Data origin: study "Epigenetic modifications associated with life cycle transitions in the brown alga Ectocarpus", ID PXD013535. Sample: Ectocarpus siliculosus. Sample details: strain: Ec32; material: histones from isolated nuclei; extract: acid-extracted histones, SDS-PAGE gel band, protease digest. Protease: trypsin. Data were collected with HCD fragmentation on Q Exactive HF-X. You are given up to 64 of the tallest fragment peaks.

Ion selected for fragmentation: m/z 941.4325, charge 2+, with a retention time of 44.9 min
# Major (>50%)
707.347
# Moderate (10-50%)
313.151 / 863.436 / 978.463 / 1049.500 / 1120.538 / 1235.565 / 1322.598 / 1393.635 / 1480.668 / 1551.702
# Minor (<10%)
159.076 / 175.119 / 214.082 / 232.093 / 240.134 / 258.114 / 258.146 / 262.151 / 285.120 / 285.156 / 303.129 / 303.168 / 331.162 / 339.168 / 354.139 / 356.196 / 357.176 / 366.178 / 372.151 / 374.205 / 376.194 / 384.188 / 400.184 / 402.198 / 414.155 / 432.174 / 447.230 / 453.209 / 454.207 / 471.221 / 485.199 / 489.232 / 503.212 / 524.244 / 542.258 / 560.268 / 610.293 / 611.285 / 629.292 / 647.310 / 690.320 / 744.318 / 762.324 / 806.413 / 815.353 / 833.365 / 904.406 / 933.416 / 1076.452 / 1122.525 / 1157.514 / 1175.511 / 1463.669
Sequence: SGSVASASDAADGVPYANSR, high
Modified residues: none | Calculated mass: 1880.8500 Da | Mass error: +0.2 ppm | Source protein: DRBM domain-containing protein (Esi_0051_0073, D7G3I5) | Residues: 688-707
Marked peaks: 159.076 int AS | 175.119 y1 | 214.082 b3-H2O | 232.093 b3 | 240.134 int SVA-H2O | 258.146 int SVA | 262.151 y2 | 303.168 a4 | 313.151 b4-H2O | 331.162 b4 | 374.205 a5 | 376.194 y3 | 384.188 b5-H2O | 402.198 b5 | 447.230 y4 | 471.221 b6-H2O | 489.232 b6 | 542.258 b7-H2O | 560.268 b7 | 610.293 y5 | 629.292 b8-H2O | 690.320 y6-NH3 | 707.347 y6 | 744.318 b9-H2O | 762.324 b9 | 806.413 y7 | 815.353 b10-H2O | 833.365 b10 | 863.436 y8 | 904.406 b11 | 978.463 y9 | 1049.500 y10 | 1076.452 b13 | 1120.538 y11 | 1157.514 b14-H2O | 1175.511 b14 | 1235.565 y12 | 1322.598 y13 | 1393.635 y14 | 1480.668 y15 | 1551.702 y16